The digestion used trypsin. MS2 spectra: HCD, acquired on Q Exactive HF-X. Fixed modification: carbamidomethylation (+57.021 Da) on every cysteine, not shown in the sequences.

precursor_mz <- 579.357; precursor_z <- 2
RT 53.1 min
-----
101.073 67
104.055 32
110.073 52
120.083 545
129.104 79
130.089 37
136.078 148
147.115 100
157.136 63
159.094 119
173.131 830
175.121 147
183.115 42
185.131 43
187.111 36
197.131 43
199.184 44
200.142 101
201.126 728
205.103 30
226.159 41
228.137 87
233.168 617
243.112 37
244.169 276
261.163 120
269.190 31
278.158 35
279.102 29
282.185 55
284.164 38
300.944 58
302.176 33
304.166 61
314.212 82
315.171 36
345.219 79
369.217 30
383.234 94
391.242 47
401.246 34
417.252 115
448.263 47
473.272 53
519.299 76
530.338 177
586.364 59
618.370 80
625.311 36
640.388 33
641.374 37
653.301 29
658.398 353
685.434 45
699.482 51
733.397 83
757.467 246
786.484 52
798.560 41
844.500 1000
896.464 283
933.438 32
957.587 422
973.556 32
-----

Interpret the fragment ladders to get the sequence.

The 2+ precursor at m/z 579.357 corresponds to a neutral mass of 1156.699 Da.

y ladder (C-terminus first), start = water + proton (19.018):
y1 175.121: +156.103 = R
y2 304.166: +129.045 = E
y3 417.252: +113.086 = L/I
y4 530.338: +113.086 = L/I
y5 658.398: +128.060 = Q
y6 757.467: +99.069 = V
y7 844.500: +87.033 = S
y8 957.587: +113.087 = L/I
Delta mass, final y ion to intact peptide (MH+): 200.12 = tentatively L/I + S, or T + V, order unknown

b ions in order from the N-terminus, measured from a proton (1.007):
b2 201.126: +200.119 = tentatively L/I + S, or T + V, order unknown
b3 314.212: +113.086 = L/I
b4 401.246: +87.034 = S

Result: [200.119]LSVQLLER, incomplete where a mass is shown. Read L as L or I.

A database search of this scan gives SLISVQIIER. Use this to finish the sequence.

200.119 = SL (calculated 200.116)
The whole peptide comes to 1156.682 Da, against 1156.699 measured.

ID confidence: 0.99
Assigned peaks:
101.07 → Q immonium
173.13 → a2
175.12 → y1
183.12 → b2-H2O
187.11 → int SV
200.14 → int VQ-CO
201.13 → b2
228.14 → int VQ
304.17 → y2
314.21 → b3
315.17 → int SVQ
383.23 → b4-H2O
401.25 → b4
417.25 → y3
530.34 → y4
640.39 → y5-H2O
641.37 → y5-NH3
658.40 → y5
757.47 → y6
844.50 → y7
957.59 → y8
Another precursor seems to contribute: FIYDVAGFPK (2+), giving y1 147.12, y2 244.17, b2 261.16, y3 391.24, y4 448.26, y5 519.30, y6 618.37, y7 733.40, y8 896.46